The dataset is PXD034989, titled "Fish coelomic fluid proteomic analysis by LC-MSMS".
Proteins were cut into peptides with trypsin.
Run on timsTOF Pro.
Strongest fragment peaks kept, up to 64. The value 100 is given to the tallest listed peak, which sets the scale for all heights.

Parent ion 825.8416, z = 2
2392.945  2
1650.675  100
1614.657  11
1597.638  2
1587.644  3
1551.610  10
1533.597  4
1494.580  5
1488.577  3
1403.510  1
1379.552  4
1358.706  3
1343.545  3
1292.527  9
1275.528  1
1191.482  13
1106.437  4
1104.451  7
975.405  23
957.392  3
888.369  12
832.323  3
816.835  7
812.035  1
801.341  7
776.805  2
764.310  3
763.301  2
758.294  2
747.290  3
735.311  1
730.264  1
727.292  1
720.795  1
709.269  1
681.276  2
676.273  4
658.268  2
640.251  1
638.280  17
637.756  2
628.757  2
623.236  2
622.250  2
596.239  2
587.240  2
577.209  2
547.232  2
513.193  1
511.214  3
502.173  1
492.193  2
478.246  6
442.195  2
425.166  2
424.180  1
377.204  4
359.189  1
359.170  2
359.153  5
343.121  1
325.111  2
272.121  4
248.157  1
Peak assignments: 248.16 = y2; 272.12 = b3; 359.15 = b4; 359.19 = y3-H2O; 377.20 = y3; 442.20 = b5-H2O; 478.25 = y4; 547.23 = b6; 587.24 = y10-H2O++; 596.24 = y10++; 637.76 = y11-H2O++; 638.28 = y5; 658.27 = b7-H2O; 676.27 = b7; 681.28 = y12-H2O++; 735.31 = a8; 763.30 = b8; 801.34 = y6; 816.84 = parent-H2O++; 832.32 = b9-H2O; 888.37 = y7; 957.39 = y8-H2O; 975.41 = y8; 1104.45 = y9; 1191.48 = y10; 1292.53 = y11; 1379.55 = y12; 1403.51 = b13; 1494.58 = y13; 1533.60 = y14-H2O; 1551.61 = y14; 1650.68 = parent
Proposed peptide: VGDSTSESSYC(cam)TETK - very strong
Elemental formula: C65H103N17O31S; Error: -2.4 ppm; Stretches of unproven order: T14-K15